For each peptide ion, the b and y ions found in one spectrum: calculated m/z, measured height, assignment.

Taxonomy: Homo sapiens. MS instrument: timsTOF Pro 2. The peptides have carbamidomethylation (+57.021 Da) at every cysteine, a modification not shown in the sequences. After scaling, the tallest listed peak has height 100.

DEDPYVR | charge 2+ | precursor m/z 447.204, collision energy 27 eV
245.077;43 "b2"|274.187;16 "y2"|360.104;9 "b3"|437.251;39 "y3"|534.303;96 "y4"|649.330;100 "y5"|778.373;12 "y6"

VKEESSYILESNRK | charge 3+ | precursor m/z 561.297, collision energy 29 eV
228.171;16 "b2"|303.214;21 "y2"|317.169;14 "y5++"|357.213;9 "b3"|373.711;14 "y6++"|417.257;11 "y3"|430.253;13 "y7++"|468.737;9 "b8++"|
486.256;11 "b4"|504.289;39 "y4"|511.785;18 "y8++"|525.279;16 "b9++"|555.301;6 "y9++"|573.288;11 "b5"|589.801;5 "b10++"|598.817;16 "y10++"|
633.317;21 "b11++"|633.331;98 "y5"|660.320;15 "b6"|663.338;21 "y11++"|727.860;100 "y12++"|746.416;84 "y6"|768.389;12 "b13++"|791.907;28 "y13++"|
823.383;76 "b7"|859.500;31 "y7"|936.467;12 "b8"|1022.563;12 "y8"|1049.551;15 "b9"|1109.595;10 "y9"|1178.594;5 "b10"|1196.627;5 "y10"|
1325.670;9 "y11"

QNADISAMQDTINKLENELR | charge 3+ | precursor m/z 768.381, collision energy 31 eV
288.203;53 "y2"|314.146;59 "b3"|531.289;100 "y4"|564.822;79 "y9++"|615.346;61 "y10++"|660.331;45 "y5"|736.889;40 "y12++"|773.415;21 "y6"|
802.409;22 "y13++"|837.928;10 "y14++"|881.444;48 "y15++"|937.986;40 "y16++"|959.425;42 "b9"|995.499;61 "y17++"|1015.553;44 "y8"|1031.018;54 "y18++"

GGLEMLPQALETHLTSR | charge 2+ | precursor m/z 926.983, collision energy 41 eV
357.177;32 "b4"|363.199;49 "y3"|476.283;9 "y4"|488.217;64 "b5"|601.301;100 "b6"|826.413;31 "b8"|843.432;38 "y7"|897.450;39 "b9"|
956.516;34 "y8"|1010.534;38 "b10"|1027.553;7 "y9"|1155.612;16 "y10"|1252.664;37 "y11"|1365.749;30 "y12"|1591.815;41 "b15"|1625.832;7 "y14"

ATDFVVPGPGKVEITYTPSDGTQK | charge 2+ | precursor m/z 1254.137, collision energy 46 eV
433.241;61 "y4"|633.324;100 "b6"|732.352;50 "y7"|833.400;91 "y8"|1297.679;53 "b13"

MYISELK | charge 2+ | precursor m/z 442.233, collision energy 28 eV
260.197;41 "y2"|295.111;46 "b2"|389.239;43 "y3"|476.271;32 "y4"|589.356;100 "y5"|752.419;92 "y6"